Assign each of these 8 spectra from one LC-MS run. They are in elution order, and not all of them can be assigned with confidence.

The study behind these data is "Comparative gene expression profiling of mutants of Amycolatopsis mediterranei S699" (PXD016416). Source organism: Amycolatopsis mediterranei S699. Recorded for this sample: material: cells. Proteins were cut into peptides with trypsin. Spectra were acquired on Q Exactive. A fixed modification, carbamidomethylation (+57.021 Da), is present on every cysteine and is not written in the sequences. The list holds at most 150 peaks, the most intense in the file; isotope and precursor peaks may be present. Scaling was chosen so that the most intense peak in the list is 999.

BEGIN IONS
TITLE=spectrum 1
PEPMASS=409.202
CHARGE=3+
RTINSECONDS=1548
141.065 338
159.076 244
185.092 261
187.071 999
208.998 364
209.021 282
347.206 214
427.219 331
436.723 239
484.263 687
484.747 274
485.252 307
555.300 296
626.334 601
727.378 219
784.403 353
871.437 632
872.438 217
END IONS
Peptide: ADAPSGTAAHTAR
Confidence in the match: 0.99
Cleavages seen: 9 of 12; Protein match: 4-hydroxy-tetrahydrodipicolinate reductase (dapB, A0A9R0UBM0)
Matched peaks: a2+ 159.076; int(PS) 185.092; b2+ 187.071; y3+ 347.206; y9-H2O++ 427.219; y4+ 484.263; y10++ 484.747; y10++ M+1 485.252; y5+ 555.300; y6+ 626.334; y7+ 727.378; y8+ 784.403; y9+ 871.437; y9+ M+1 872.438

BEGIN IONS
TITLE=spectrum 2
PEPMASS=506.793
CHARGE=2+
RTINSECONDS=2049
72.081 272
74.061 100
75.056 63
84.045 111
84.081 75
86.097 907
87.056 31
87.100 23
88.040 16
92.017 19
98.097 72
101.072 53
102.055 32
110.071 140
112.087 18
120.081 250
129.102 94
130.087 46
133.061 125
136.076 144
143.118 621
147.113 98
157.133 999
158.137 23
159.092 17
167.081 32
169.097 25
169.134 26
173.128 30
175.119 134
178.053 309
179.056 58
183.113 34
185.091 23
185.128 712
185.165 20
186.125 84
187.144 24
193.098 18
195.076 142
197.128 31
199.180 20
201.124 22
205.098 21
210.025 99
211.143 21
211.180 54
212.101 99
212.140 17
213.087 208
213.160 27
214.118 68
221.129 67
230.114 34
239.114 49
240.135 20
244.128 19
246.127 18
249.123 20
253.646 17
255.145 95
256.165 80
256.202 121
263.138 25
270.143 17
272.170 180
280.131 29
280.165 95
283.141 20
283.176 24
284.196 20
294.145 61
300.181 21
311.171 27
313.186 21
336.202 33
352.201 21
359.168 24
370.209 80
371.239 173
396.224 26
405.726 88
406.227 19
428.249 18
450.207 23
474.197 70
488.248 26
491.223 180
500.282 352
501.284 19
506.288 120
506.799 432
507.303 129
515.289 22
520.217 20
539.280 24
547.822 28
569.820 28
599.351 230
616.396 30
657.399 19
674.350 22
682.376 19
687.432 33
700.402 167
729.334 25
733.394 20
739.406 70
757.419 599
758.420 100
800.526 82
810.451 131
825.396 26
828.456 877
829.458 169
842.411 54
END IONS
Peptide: ALAGTVEVPR
Confidence in the match: 0.99
Cleavages seen: 8 of 9; Protein match: Short chain dehydrogenase (RAM_41680, A0A9R0P5N2)
Matched peaks: imm(V) 72.081; imm(T) 74.061; imm(E-H2O) 84.045; imm(L/I) 86.097; imm(L/I) M+1 87.100; imm(E) 102.055; imm(R-NH3) 112.087; a2+ 157.133; a2+ M+1 158.137; int(VP-CO) 169.134; int(TV-CO) 173.128; y1+ 175.119; int(TV-H2O) 183.113; b2+ 185.128; int(VP) 197.128; int(TV) 201.124; int(AGT-H2O) 212.101; int(AGT) 230.114; y2-NH3+ 255.145; b3+ 256.165; y2+ 272.170; y5++ 300.181; b4+ 313.186; y7-H2O++ 370.209; y3+ 371.239; b5-H2O+ 396.224; y8-H2O++ 405.726; y8-H2O++ M+1 406.227; y4+ 500.282; y4+ M+1 501.284; y5+ 599.351; y6+ 700.402; y7-H2O+ 739.406; y7+ 757.419; y7+ M+1 758.420; y8-H2O+ 810.451; y8+ 828.456; y8+ M+1 829.458

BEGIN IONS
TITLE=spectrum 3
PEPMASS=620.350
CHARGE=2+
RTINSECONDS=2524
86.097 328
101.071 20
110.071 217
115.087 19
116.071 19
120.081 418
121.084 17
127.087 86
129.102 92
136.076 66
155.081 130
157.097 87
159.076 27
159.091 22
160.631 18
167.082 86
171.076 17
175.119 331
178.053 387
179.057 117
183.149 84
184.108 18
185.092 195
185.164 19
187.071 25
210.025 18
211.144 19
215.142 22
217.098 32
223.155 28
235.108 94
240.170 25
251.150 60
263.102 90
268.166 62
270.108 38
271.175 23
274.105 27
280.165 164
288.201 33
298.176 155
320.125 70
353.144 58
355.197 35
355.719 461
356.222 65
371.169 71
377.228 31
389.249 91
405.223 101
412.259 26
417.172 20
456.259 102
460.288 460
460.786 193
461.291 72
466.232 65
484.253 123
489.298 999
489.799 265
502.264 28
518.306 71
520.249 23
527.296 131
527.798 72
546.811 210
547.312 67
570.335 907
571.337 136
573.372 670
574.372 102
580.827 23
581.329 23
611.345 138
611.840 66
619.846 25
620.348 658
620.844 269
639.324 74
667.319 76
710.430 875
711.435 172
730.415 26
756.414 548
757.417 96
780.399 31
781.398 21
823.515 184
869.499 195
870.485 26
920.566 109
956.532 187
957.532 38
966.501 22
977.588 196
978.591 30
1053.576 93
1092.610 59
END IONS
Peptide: FDGPIHLATLR
Confidence in the match: 0.90
Cleavages seen: 10 of 10; Protein match: Cytochrome P450 (RAM_11270, A0A9R0NU84)
Matched peaks: imm(L/I) 86.097; imm(H) 110.071; imm(F) 120.081; imm(F) M+1 121.084; int(GP-CO) 127.087; int(GP) 155.081; y1+ 175.119; int(PI-CO) 183.149; int(PI) 211.144; int(IH-CO) 223.155; a2+ 235.108; int(IH) 251.150; b2+ 263.102; int(GPI) 268.166; int(DGP) 270.108; y2-NH3+ 271.175; y2+ 288.201; b3+ 320.125; y6++ 355.719; y6++ M+1 356.222; y3+ 389.249; int(GPIH) 405.223; y7++ 412.259; b4+ 417.172; y4+ 460.288; y4+ M+1 461.291; y9++ 489.298; y9++ M+1 489.799; y10++ 546.811; y10++ M+1 547.312; y5+ 573.372; y5+ M+1 574.372; precursor-H2O++ 611.345; precursor++ 620.348; precursor++ M+1 620.844; a6+ 639.324; b6+ 667.319; y6+ 710.430; y6+ M+1 711.435; b7+ 780.399; b7+ M+1 781.398; y7+ 823.515; y8+ 920.566; y9+ 977.588; y9+ M+1 978.591; y10+ 1092.610
Likely also present: ADPSLWPQAVR, charge 2, m/z 620.32; its peaks: b2+ 187.071; y5+ 570.335; y6+ 756.414; y7+ 869.499; y8+ 956.532; y9+ 1053.576

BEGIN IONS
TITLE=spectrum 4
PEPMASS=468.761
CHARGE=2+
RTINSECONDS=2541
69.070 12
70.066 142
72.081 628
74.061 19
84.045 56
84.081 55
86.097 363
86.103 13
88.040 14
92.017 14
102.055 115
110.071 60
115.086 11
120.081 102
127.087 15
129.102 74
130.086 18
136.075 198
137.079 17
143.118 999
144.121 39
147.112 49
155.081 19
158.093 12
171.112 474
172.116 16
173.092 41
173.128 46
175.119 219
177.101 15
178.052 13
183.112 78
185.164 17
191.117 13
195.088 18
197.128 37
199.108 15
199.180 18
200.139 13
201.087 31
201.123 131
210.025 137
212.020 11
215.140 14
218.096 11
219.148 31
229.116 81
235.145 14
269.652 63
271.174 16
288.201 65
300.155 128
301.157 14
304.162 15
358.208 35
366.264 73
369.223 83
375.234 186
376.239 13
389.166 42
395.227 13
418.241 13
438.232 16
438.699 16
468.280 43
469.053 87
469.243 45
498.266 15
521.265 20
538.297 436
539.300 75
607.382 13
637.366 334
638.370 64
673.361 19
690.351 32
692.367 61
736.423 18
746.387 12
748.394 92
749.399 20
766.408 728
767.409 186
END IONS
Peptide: AVEVYSLR
Confidence in the match: 0.99
Cleavages seen: 6 of 7; Protein match: 6-deoxyerythronolide-B synthase (RAM_03175, A0A9R0NRA2)
Matched peaks: imm(V) 72.081; imm(E-H2O) 84.045; imm(L/I) 86.097; imm(E) 102.055; imm(Y) 136.075; imm(Y) M+1 137.079; a2+ 143.118; a2+ M+1 144.121; y1-NH3+ 158.093; b2+ 171.112; b2+ M+1 172.116; int(SL-CO) 173.128; y1+ 175.119; int(SL-H2O) 183.112; int(SL) 201.123; int(VE) 229.116; y4++ 269.652; y2-NH3+ 271.174; y2+ 288.201; b3+ 300.155; b3+ M+1 301.157; y3-NH3+ 358.208; y3+ 375.234; y3+ M+1 376.239; y4-NH3+ 521.265; y4+ 538.297; y4+ M+1 539.300; y5+ 637.366; y5+ M+1 638.370; y6-H2O+ 748.394; y6-H2O+ M+1 749.399; y6+ 766.408; y6+ M+1 767.409

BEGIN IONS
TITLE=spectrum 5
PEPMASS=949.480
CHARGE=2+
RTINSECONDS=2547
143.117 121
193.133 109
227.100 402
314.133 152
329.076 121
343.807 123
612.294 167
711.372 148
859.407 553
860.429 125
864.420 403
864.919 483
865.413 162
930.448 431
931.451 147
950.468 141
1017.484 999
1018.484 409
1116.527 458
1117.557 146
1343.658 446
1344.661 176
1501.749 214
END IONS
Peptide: AVPESAGGLVSAPEEELSR
Confidence in the match: 0.90
Cleavages seen: 8 of 18; Protein match: DNA polymerase III subunit gamma/tau (dnaX, A0A9R0P7F1)
Matched peaks: a2+ 143.117; int(PE) 227.100; int(PES) 314.133; b7+ 612.294; y7+ 859.407; y17++ 864.420; y17++ M+1 864.919; y17++ M+2 865.413; y8+ 930.448; y8+ M+1 931.451; y9+ 1017.484; y9+ M+1 1018.484; y10+ 1116.527; y13+ 1343.658; y13+ M+1 1344.661; y15+ 1501.749

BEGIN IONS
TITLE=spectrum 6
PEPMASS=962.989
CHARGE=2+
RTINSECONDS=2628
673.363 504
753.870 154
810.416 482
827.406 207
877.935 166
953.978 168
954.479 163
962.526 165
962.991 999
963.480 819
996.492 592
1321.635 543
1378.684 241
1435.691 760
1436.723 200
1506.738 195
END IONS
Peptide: LGTFAGGPVEWHNGDIVR
Confidence in the match: 0.90
Cleavages seen: 9 of 17; Protein match: Pyruvate kinase (RAM_12555, A0A9R0NUS5)
Matched peaks: y6+ 673.363; y14++ 753.870; y7+ 810.416; y15++ 827.406; y16++ 877.935; precursor-H2O++ 953.978; precursor-H2O++ M+1 954.479; y8+ 996.492; y11+ 1321.635; y12+ 1378.684; y13+ 1435.691; y14+ 1506.738

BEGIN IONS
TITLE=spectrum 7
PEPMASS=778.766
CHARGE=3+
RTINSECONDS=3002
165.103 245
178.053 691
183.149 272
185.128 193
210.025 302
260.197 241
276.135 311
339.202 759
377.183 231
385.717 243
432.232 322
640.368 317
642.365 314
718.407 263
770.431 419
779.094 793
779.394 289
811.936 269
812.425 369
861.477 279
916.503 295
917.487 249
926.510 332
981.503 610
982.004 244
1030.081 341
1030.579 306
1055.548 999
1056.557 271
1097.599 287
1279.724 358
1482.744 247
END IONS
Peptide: RFQPIQVGEPSLEHTIEILK
Confidence in the match: 0.90
Cleavages seen: 7 of 19; Protein match: ATP-dependent Clp protease ATP-binding subunit ClpC (RAM_44790, A0A9R0P745)
Matched peaks: y2+ 260.197; int(FQ) 276.135; int(QPI) 339.202; b6++ 385.717; b3+ 432.232; y11++ 640.368; b5+ 642.365; b6+ 770.431; b8+ 926.510; b17++ 981.503; b17++ M+1 982.004; b9+ 1055.548; b9+ M+1 1056.557; y11+ 1279.724

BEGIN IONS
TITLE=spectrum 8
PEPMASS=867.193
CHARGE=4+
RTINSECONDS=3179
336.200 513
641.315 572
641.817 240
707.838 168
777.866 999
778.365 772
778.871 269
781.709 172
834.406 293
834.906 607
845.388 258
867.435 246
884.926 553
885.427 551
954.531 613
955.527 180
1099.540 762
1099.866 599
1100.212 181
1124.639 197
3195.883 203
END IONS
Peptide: AVPDLIRPYVPTDM[Oxidation]LTLGTDGFGFSDTRPAAR
Confidence in the match: 0.60
Matched peaks: y6++ 336.200; y12++ 641.315; y12++ M+1 641.817; y15++ 777.866; y15++ M+1 778.365; y15++ M+2 778.871; y16++ 834.406; y17++ 884.926; y17++ M+1 885.427; b10+ 1124.639